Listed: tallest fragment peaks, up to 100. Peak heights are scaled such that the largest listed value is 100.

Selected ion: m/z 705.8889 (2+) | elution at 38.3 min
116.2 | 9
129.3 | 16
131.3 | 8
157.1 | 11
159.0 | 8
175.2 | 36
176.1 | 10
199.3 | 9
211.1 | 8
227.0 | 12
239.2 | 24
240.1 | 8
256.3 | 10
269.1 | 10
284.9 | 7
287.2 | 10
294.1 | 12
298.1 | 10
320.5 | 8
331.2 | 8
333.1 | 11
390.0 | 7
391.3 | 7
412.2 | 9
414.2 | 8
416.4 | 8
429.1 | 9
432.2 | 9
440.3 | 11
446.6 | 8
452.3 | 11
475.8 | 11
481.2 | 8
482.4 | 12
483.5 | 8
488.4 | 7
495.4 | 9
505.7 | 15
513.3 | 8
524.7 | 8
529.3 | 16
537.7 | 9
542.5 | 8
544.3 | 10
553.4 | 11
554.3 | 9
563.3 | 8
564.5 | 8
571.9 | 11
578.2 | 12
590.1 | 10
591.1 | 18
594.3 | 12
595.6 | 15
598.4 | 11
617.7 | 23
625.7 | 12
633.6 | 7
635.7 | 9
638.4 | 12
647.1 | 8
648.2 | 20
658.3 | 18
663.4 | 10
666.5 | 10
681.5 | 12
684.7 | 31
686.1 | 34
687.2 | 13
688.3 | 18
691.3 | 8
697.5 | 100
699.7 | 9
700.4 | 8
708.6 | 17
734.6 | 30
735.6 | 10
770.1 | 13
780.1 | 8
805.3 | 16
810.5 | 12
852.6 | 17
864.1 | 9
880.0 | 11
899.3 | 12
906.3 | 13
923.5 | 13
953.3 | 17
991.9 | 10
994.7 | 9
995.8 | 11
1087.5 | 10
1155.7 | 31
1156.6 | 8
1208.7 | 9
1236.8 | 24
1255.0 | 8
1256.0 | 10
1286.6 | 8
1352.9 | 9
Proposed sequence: RVPEALGAEAIER
Certainty: very high
Monoisotopic mass: 1409.7627 Da
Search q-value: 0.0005
Order not shown by the fragments: R1-V2, P3-E4, G7-E9, I11-E12
Labelled peaks: 175.2 y1 +R; 488.4 y4 +AIE; 1155.7 y11; 256.3 b2 +RV; 482.4 b4 +PE; 553.4 b5 +A; 666.5 b6 +L; 923.5 b9 +GAE; 994.7 b10 +A; 1236.8 b12 +IE; 157.1 y1-H2O; 287.2 y2-NH3; 239.2 b2-NH3; 129.3 a1; 1156.6 y11 isotope

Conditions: The biological source of the sample is Methylorubrum extorquens PA1. Conditions of this sample: strain: PA1; material: bacterial cells. The proteins underwent trypsin digestion. Which instrument and fragmentation? Orbitrap Fusion and HCD. Fragments were measured at unit resolution, so match them within 0.5 m/z.